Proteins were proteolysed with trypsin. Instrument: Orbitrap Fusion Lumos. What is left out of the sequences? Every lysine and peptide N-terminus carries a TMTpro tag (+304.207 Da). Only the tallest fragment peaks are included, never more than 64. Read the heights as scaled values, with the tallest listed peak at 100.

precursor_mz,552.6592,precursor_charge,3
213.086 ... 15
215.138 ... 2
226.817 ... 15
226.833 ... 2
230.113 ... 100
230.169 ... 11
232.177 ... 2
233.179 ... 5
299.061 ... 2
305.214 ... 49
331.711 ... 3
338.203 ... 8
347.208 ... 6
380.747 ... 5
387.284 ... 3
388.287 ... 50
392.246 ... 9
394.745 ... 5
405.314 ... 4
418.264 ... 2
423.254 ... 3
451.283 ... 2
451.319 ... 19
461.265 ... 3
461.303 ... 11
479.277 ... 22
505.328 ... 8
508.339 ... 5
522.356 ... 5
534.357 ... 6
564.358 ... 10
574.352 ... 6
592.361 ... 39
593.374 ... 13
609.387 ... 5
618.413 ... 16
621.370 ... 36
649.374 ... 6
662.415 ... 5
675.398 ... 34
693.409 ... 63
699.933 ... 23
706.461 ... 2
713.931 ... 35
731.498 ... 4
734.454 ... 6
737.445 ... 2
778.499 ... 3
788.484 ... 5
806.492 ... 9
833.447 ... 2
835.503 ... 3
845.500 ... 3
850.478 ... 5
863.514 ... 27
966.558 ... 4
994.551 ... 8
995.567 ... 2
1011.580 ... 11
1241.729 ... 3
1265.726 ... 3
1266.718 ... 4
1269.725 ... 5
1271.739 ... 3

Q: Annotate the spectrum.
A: 230.113 y2 +PN; 662.415 y3 +K; 331.711 y3++; 850.478 y5 +GM; 392.246 b1 +S; 479.277 b2 +S; 592.361 b3 +L; 693.409 b4 +T; 806.492 b5 +I; 863.514 b6 +G; 994.551 b7 +M; 713.931 b8++ +K; 213.086 y2-NH3; 833.447 y5-NH3; 461.265 b2-H2O; 574.352 b3-H2O; 675.398 b4-H2O; 788.484 b5-H2O; 845.500 b6-H2O; 451.283 a2; 778.499 a5; 966.558 a7; 215.138 int LT; 621.370 int GMK; 734.454 int IGMK; 305.214 tag ion

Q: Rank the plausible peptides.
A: {"SSLTIGMKPN": "almost certain"}

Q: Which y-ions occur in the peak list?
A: y2, y3 and y5.